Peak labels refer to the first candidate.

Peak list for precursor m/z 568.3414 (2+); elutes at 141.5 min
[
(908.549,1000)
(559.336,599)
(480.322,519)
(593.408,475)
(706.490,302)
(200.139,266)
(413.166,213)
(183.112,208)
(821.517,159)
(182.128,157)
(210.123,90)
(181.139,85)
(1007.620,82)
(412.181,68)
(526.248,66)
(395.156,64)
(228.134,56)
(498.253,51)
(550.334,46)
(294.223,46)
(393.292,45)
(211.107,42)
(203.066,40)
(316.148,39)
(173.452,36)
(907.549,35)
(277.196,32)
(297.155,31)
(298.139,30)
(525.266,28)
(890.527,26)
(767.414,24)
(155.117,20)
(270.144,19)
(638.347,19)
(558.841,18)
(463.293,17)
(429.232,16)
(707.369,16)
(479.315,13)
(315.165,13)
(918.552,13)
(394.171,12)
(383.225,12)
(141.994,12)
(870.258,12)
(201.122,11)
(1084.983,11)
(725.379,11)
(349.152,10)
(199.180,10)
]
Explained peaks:
y1 +R[+6.0201]	181.14
y2 +L	294.22
y3 +V	393.29
y4 +S	480.32
y5 +I	593.41
y6 +L	706.49
y7 +D	821.52
y8 +S	908.55
y9 +V	1007.62
b2 +QV	228.13
b3 +S	315.17
y2-NH3	277.20
y4-NH3	463.29
b2-H2O	210.12
b2-NH3	211.11
b3-H2O	297.16
b3-NH3	298.14
b4-H2O	412.18
b4-NH3	413.17
b5-H2O	525.27
b5-NH3	526.25
b6-H2O	638.35
b7-H2O	725.38
a2	200.14
precursor-H2O++	559.34
int IS-H2O	183.11
int IS	201.12
int SD	203.07
int SDL	316.15
int SDLI	429.23
Top candidate: QVSDLISVLR[+6.0201]
How sure: 99%
Elemental formula: C43[13C]6H88N14O16
Theoretical neutral mass: 1134.6704 Da
Share of listed intensity explained: 88%
Cleavages seen: 9 of 9
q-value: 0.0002
Protein's organism: Homo sapiens
Measured neutral mass: 1134.668 Da
Order taken from the database: none

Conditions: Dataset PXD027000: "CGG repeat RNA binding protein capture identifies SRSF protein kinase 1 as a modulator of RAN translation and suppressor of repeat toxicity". Derived from Homo sapiens. Conditions of this sample: strain: HEK293T; material: cells; extract: FLAG pull-down of PP7-tagged RNA. Peptides were produced with trypsin as the protease. Fragmentation was carried out by HCD, with Orbitrap Fusion as the instrument.